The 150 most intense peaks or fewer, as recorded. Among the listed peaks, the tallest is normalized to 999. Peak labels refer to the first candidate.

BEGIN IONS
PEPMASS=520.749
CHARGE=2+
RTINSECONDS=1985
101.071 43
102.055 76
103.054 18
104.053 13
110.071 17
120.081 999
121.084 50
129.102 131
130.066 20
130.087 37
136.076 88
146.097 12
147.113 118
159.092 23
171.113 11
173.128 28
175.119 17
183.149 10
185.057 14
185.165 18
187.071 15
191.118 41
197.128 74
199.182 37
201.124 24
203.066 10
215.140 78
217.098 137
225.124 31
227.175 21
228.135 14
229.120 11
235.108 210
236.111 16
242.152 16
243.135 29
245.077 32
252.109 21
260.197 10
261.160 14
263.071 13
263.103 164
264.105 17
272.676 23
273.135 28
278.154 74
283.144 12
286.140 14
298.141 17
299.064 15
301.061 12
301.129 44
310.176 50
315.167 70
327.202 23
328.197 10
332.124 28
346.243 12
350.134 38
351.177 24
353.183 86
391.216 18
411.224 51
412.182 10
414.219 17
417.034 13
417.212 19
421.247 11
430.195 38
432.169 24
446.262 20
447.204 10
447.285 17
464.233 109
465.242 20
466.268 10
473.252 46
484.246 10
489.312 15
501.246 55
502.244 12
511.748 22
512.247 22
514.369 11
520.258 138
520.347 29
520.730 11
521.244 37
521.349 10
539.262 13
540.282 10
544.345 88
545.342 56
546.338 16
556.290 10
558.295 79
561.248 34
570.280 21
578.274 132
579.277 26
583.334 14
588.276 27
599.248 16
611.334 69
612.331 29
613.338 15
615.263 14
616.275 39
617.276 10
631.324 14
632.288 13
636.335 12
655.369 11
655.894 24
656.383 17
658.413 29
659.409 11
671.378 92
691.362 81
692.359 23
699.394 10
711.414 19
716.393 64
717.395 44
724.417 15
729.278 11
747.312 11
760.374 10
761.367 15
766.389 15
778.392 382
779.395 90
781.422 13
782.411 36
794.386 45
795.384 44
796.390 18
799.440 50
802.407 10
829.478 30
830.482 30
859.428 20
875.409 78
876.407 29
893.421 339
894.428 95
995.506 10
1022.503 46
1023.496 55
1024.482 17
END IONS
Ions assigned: y1 +K (147.113); y2 +M (278.154); y3 +W (464.233); y4 +N (578.274); y5 +L (691.362); y6 +S (778.392); y7 +D (893.421); b2 +FD (263.103); b3 +S (350.134); y1-H2O (129.102); y1-NH3 (130.087); y3-NH3 (447.204); y4-NH3 (561.248); y6-NH3 (761.367); y7-H2O (875.409); b3-H2O (332.124); a2 (235.108); precursor-H2O 2+ (511.748); SL-CO internal (173.128); DS-H2O internal (185.057); SL internal (201.124); DS internal (203.066); LN internal (228.135); NW-CO internal (273.135); NW internal (301.129); SLN internal (315.167); DSLN internal (430.195); NWM internal (432.169); SLNW internal (501.246); imm M (104.053); imm F (120.081); imm W (159.092); imm F isotope (121.084); a2 isotope (236.111); b2 isotope (264.105); SLNW internal isotope (502.244); precursor-H2O 2+ isotope (512.247); y4 isotope (579.277); y6 isotope (779.395); y7-H2O isotope (876.407); y7 isotope (894.428)
Best match: FDSLNWMK
Estimated confidence: 99%
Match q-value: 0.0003; Taxon: Cellulophaga lytica; Measured neutral mass: 1039.483 Da; Order taken from the database: none

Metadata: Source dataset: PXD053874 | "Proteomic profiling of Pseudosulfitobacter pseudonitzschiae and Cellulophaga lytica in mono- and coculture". Species in the dataset: Cellulophaga lytica and Pseudosulfitobacter pseudonitzschiae. Digestion of the proteins employed trypsin. MS2 spectra: HCD, acquired on Orbitrap Exploris 480.